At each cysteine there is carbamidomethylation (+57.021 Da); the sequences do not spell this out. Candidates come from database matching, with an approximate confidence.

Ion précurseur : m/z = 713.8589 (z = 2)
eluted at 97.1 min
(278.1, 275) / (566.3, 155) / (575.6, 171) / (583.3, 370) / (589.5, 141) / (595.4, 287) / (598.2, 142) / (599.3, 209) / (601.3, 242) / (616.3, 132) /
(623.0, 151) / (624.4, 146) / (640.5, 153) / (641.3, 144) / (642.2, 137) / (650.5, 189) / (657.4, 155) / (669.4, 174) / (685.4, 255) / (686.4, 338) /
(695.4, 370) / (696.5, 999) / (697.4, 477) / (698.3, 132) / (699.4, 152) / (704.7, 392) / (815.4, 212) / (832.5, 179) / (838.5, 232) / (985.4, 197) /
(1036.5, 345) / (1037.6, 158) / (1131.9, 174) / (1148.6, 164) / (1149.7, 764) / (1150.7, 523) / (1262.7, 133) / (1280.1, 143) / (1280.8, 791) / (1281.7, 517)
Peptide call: LGTGLFGGEGFIMQ, 0.90
Modifications: none; Bond coverage: 6 of 13; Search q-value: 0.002; Source protein: TIGR00266 family protein (MXAN_0412, Q1DF90); Organism: Myxococcus xanthus; Neutral mass: 1425.703 Da
Fragment ions: y(2) at 278.1; b(6) at 589.5; y(5) at 595.4; b(8)-H2O at 685.4; prec-H2O++ at 704.7; b(9) at 832.5; y(8) at 838.5; y(9) at 985.4; b(11) at 1036.5; b(11) isotope at 1037.6; b(12) at 1149.7; b(12) isotope at 1150.7; b(13)-H2O at 1262.7; b(13) at 1280.8; b(13) isotope at 1281.7

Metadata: Species of origin: Myxococcus xanthus DK 1622. Recorded for this sample: strain: DK1622; material: colony cells from interaction zone; medium: CTT agar (1.5%); pairing: wild type with wild type (non-boundary); genotype: wild type. Digestion protease: trypsin. MS instrument: LTQ Orbitrap Velos | fragmentation: CID. Low-resolution MS/MS; allow 0.5 m/z on fragment masses.